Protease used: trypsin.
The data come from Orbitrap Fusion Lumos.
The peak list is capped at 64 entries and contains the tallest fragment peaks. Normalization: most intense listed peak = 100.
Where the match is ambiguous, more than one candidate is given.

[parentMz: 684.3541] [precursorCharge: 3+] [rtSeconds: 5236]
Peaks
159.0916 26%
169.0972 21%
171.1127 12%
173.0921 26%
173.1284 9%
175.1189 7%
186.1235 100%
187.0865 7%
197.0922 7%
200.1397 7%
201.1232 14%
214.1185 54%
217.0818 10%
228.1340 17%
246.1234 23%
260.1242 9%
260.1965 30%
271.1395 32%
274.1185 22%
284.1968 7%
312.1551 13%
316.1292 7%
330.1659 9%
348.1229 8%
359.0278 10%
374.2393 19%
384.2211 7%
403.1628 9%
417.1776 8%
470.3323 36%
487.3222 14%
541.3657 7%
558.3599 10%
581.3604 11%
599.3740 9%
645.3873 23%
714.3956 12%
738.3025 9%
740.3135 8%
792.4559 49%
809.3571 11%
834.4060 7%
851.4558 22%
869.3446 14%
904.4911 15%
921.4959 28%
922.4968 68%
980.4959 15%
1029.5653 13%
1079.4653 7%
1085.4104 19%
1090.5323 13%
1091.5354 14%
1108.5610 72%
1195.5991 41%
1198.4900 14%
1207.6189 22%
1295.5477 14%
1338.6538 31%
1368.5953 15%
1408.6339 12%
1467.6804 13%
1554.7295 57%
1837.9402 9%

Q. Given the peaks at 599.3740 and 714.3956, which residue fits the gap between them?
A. The step is 115.0216; aspartate (D) has residue mass 115.0269 and matches it.

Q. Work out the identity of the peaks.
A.
* 260.1965 = y2
* 470.3323 = y4
* 599.3740 = y5
* 714.3956 = y6
* 851.4558 = y7
* 980.4959 = y8
* 1108.5610 = y9
* 1207.6189 = y10
* 1338.6538 = y11
* 1467.6804 = y12
* 1554.7295 = y13
* 834.4060 = y14++
* 1837.9402 = y16
* 214.1185 = b2
* 271.1395 = b3
* 384.2211 = b4
* 581.3604 = y5-H2O
* 1090.5323 = y9-H2O
* 1091.5354 = y9-NH3
* 197.0922 = b2-NH3
* 186.1235 = a2
* 171.1127 = internal GI
* 173.1284 = internal LS-CO
* 200.1397 = internal VQ-CO
* 201.1232 = internal LS
* 217.0818 = internal SE
* 228.1340 = internal VQ
* 284.1968 = internal GIL
* 312.1551 = internal LSE-H2O
* 330.1659 = internal LSE
* 348.1229 = internal SEM

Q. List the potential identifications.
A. NVGILSEMVQEHDEPILK (prob. 0.99)

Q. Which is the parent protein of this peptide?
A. Nucleosome assembly protein 1-like 1 (g.14773, A0A1B6EW74, Cuerna arida), residues 121 to 138; the same sequence is also encoded elsewhere (other genes: 1).

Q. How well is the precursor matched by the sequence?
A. The calculated m/z equals 684.3541; accordingly, the error equals 0.0 ppm.

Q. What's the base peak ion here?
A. That's a2 at m/z 186.1235, in other words the first 2 residues (NV), charge 1+, minus CO.